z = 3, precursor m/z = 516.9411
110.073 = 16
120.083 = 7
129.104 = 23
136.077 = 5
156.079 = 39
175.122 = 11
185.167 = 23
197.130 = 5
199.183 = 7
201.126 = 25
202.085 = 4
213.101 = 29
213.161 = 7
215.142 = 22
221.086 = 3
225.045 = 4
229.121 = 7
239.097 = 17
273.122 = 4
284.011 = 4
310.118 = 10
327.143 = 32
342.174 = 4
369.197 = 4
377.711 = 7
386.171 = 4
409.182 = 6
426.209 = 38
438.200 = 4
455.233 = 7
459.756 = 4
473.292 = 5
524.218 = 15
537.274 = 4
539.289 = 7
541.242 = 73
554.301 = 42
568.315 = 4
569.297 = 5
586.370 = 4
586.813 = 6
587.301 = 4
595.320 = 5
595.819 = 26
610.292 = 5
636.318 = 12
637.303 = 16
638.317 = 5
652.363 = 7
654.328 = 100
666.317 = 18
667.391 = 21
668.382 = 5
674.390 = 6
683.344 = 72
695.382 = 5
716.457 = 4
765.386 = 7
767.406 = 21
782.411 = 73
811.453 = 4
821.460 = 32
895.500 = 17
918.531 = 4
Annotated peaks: y1+ +H 156.079; y2+ +G 213.101; y3+ +N 327.143; y4+ +V 426.209; y5+ +D 541.242; y6+ +L 654.328; y7+ +L 767.406; b2+ +DI 229.121; b5+ +KPD 569.297; b6+ +N 683.344; b6++ 342.174; b7+ +V 782.411; b8+ +L 895.500; y3-NH3+ 310.118; y4-NH3+ 409.182; y5-NH3+ 524.218; y6-H2O+ 636.318; y6-NH3+ 637.303; b6-NH3+ 666.317; b7-NH3+ 765.386; a2+ 201.126; VL-CO internal 185.167; VL internal 213.161; DVNG internal 386.171; PDNVL internal 539.289; imm(H) 110.073
Peptide matches:
1. DIKPDNVLLDVNGH [0.99]
Modified residues: none; Calculated mass: 1547.7944 Da; Error: +4.6 ppm; Explained intensity: 67%; Species: Homo sapiens

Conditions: The sample is from Homo sapiens. Fragmented by HCD.